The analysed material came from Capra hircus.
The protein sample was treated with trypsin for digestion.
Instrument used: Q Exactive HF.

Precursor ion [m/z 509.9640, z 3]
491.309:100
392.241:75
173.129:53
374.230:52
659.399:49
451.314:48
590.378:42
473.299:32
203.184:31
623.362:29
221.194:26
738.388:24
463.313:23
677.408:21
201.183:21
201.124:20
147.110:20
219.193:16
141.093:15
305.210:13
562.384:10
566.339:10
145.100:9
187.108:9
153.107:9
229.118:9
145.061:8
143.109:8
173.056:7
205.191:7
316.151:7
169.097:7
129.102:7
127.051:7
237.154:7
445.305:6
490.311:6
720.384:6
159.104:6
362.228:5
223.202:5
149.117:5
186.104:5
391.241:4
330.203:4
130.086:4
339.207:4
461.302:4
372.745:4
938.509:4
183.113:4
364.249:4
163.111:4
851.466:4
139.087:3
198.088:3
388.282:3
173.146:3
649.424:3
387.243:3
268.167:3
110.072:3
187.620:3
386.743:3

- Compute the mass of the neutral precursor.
  Multiplying (m/z − 1.00728) by 3 gives a neutral mass of 1526.870 Da.

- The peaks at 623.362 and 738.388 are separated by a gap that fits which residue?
  The match is aspartate (D): gap 115.026, residue mass 115.027.

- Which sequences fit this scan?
    [+304.2054]-SVVSLDGDK[+304.2054] (confident, 99%)

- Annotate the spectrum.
  491.31 -> b2 | 392.24 -> b1 | 659.40 -> b4-18 | 451.31 -> y1 | 590.38 -> b3 | 473.30 -> b2-18 | 623.36 -> y3 | 738.39 -> y4 | 463.31 -> a2 | 677.41 -> b4 | 305.21 -> tag ion | 562.38 -> a3 | 566.34 -> y2 | 187.11 -> internal-VS | 229.12 -> internal-LD | 145.06 -> internal-DG-28 | 173.06 -> internal-DG | 169.10 -> internal-VS-18 | 720.38 -> y4-18 | 938.51 -> y6 | 364.25 -> a1 | 851.47 -> y5